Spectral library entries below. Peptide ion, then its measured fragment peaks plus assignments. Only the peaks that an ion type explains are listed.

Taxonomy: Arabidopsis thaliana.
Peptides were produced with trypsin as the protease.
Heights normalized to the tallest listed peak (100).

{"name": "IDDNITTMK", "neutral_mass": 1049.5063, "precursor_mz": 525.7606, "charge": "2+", "mz_values": [937.42,822.40,480.25,147.11,379.20,215.14,278.15,201.12,229.12,593.34,707.38,345.10,187.14,197.13,458.18,230.08], "intensity_values": [100,77,38,22,21,19,18,17,15,14,10,9,8,7,6,6], "annotation": ["y8","y7","y4","y1","y3","internal IT","y2","a2","b2","y5","y6","internal DDN","internal IT-CO","internal IT-H2O","b4","internal DN"]}
Estimated probability: 99%